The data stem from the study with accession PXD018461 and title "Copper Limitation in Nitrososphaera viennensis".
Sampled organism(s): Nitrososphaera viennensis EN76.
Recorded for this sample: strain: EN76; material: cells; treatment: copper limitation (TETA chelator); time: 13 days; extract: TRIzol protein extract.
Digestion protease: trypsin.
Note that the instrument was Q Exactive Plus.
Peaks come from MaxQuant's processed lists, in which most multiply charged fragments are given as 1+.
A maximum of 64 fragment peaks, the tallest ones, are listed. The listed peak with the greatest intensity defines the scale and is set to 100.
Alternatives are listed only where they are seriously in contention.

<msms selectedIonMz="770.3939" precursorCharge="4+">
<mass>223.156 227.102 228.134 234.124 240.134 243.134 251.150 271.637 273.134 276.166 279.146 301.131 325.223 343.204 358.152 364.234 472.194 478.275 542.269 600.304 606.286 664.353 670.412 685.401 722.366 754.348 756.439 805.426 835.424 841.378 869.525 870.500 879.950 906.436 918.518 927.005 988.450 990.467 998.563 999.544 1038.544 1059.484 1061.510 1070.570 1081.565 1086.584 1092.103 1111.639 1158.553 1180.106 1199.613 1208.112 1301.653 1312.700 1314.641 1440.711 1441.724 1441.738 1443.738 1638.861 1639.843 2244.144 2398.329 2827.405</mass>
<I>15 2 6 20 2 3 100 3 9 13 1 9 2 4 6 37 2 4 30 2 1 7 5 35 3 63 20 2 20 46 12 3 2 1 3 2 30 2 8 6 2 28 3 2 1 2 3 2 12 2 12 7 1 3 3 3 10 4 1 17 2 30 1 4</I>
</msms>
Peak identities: 276.166 -> y2, 542.269 -> y4, 271.637 -> y4++, 754.348 -> y6, 841.378 -> y7, 988.450 -> y8, 1059.484 -> y9, 1158.553 -> y10, 1314.641 -> y12, 1638.861 -> y15, 2244.144 -> y20, 1208.112 -> y22++, 251.150 -> b2, 364.234 -> b3, 478.275 -> b4, 664.353 -> b5, 835.424 -> b7, 1061.510 -> b9, 1440.711 -> b12, 879.950 -> y16-NH3++, 1443.738 -> b26-H2O++, 223.156 -> a2, 227.102 -> PE internal, 228.134 -> IN internal, 243.134 -> EI internal, 273.134 -> NW-CO internal, 301.131 -> NW internal, 325.223 -> PVK internal, 358.152 -> NWG internal, 472.194 -> NWGN internal, 606.286 -> PEIEH internal
Interpretation: IHINWGNPEIEHPVKGVVAFSPDHETR, probability 99%
Share of listed intensity explained: 73%; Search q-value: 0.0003; Protein match: Putative digeranylgeranylglycerophospholipid reductase (NVIE_012510, A0A060HFV5); Residues: 72-98